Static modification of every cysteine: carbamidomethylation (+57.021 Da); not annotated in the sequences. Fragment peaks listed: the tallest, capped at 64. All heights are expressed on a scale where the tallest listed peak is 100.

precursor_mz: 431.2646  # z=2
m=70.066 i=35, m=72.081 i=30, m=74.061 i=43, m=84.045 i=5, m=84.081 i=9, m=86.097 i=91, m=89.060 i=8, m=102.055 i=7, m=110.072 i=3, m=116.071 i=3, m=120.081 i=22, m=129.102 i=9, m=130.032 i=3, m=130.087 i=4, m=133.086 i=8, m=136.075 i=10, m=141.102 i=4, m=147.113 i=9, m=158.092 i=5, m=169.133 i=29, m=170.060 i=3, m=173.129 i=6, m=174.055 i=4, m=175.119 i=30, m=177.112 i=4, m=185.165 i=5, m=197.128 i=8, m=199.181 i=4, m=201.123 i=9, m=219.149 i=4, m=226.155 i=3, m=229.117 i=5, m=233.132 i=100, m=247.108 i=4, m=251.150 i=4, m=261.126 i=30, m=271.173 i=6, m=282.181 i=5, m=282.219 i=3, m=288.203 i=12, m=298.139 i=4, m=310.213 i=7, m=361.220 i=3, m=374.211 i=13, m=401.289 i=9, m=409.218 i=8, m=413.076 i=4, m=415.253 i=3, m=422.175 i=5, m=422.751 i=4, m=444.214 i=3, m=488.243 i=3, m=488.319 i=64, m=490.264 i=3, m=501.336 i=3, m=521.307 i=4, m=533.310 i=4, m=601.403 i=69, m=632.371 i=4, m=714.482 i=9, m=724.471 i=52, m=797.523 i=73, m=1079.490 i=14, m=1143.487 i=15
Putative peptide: M(ox)LLSLLR
Confidence in the match: very high, 98%
Error: -0.8 ppm | Residues the ladder does not order: none
Fragment ions: 86.10 is imm. L/I, 158.09 is y1-NH3, 173.13 is int LS-CO, 175.12 is y1, 197.13 is b2-CH4SO, 201.12 is int LS, 233.13 is a2, 261.13 is b2, 271.17 is y2-NH3, 288.20 is y2, 310.21 is b3-CH4SO, 374.21 is b3, 401.29 is y3, 422.75 is prec-NH3^2+, 488.32 is y4, 601.40 is y5, 714.48 is y6

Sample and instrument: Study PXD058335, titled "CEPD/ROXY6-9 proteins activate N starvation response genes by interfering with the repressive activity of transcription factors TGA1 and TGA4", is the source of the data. The origin of the sample is Arabidopsis thaliana. Experimental condition: strain: Col-0; material: root; treatment: biotin 150 µM, 1 h; extract: streptavidin pull-down of biotinylated proteins. enzyme=trypsin. Run on Q Exactive HF. Peaks come from MaxQuant's processed lists, in which most multiply charged fragments are given as 1+.